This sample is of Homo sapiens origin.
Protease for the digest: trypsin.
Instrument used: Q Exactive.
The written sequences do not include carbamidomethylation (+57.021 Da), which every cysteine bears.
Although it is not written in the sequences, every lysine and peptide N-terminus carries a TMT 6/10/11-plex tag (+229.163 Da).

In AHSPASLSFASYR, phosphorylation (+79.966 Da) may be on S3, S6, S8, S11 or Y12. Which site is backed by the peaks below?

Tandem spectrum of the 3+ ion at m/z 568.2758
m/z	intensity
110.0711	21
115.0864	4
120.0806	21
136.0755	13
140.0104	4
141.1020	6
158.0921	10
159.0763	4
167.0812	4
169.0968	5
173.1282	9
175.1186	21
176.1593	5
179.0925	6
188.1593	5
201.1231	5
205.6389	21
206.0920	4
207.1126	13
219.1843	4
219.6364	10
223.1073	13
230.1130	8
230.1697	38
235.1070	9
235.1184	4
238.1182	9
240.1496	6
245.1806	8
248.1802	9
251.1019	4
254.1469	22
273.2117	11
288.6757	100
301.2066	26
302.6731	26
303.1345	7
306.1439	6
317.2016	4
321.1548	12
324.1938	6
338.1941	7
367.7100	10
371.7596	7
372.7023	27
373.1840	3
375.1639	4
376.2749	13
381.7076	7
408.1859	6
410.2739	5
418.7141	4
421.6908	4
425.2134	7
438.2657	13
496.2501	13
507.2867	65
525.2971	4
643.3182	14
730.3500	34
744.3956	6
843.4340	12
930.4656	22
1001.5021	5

The signal assigned to b3 2+ at 303.1345, y8 at 930.4656 and y9 at 1001.5021 is compatible with S3 and not with S6. On the basis of y6 at 730.3500, y7 at 843.4340 and y8 at 930.4656, the site that fits is S3, not S8. Agreement with y5 at 643.3182, y6 at 730.3500 and y8 at 930.4656 is found for S3 but not for S11. The answer is S3, corresponding to AHS(ph)PASLSFASYR.

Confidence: almost certain
Identified fragments:
- 110.0711: Imm-H
- 120.0806: Imm-F
- 136.0755: Imm-Y
- 141.1020: internal PA-CO
- 158.0921: y1-NH3
- 159.0763: internal AS
- 169.0968: internal PA
- 173.1282: internal SL-CO
- 175.1186: y1
- 201.1231: internal SL
- 207.1126: internal SF-CO
- 219.6364: b2 2+
- 223.1073: internal SY-CO
- 230.1697: cleaved tag
- 235.1070: internal SF
- 251.1019: internal SY
- 254.1469: b3-H3PO4 2+
- 273.2117: a1
- 301.2066: b1
- 302.6731: b4-H3PO4 2+
- 303.1345: b3 2+
- 306.1439: internal SFA
- 321.1548: y2-NH3
- 338.1941: b5-H3PO4 2+
- 381.7076: b6-H3PO4 2+
- 408.1859: y3-NH3
- 410.2739: a2
- 421.6908: b6-H2O 2+
- 425.2134: y3
- 438.2657: b2
- 496.2501: y4
- 507.2867: b3-H3PO4
- 643.3182: y5
- 730.3500: y6
- 843.4340: y7
- 930.4656: y8
- 1001.5021: y9